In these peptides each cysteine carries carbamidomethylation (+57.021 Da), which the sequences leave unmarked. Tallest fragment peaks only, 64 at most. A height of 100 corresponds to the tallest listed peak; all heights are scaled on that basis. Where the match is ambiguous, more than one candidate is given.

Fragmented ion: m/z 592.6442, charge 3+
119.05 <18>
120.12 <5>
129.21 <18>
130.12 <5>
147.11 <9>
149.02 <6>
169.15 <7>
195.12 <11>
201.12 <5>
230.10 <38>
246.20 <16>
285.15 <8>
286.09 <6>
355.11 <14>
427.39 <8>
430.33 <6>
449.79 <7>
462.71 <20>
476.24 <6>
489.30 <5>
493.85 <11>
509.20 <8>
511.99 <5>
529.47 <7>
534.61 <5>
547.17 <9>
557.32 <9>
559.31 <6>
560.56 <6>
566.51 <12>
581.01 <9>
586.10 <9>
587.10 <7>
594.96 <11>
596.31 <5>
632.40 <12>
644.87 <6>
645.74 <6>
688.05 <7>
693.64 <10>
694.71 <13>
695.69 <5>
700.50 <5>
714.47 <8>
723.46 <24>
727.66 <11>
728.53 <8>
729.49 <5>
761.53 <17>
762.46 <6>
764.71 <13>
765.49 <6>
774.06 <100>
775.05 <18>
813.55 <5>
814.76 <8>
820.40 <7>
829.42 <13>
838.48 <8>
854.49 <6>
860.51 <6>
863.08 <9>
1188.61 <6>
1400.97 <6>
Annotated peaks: 147.11 is y1 +K, 246.20 is y2 +V, 430.33 is y4 +AL, 632.40 is y6 +AM, 761.53 is y7 +E, 860.51 is y8 +V, 688.05 is y12^2, 723.46 is y13^2 +A, 774.06 is y14^2 +T, 230.10 is b2 +TQ, 129.21 is y1-H2O, 714.47 is y13-H2O^2, 449.79 is b8-H2O^2, 700.50 is b13-H2O^2, 829.42 is y15-NH3^2 or y15-H2O^2, 762.46 is y7 M+1
Leading candidate: TQTARPTCVEAMALVK
Confidence: 99%
Alternatives: n/a
Mods: only the fixed ones; Molecular formula: C74H130N22O24S2; Mass error: +2.1 ppm; Share of listed intensity explained: 42%; Neutral mass: 1774.911 Da

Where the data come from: Source organism: Methylorubrum extorquens PA1. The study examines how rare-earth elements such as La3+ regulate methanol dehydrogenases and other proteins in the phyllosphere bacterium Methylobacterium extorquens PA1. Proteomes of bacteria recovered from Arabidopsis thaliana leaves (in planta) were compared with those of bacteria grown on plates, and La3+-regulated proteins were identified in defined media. Recorded for this sample: strain: PA1; material: bacterial cells. The proteins were cleaved with trypsin. Mass spectrometer: Orbitrap Fusion. Fragmentation method: HCD. Fragment tolerance: 0.5 m/z.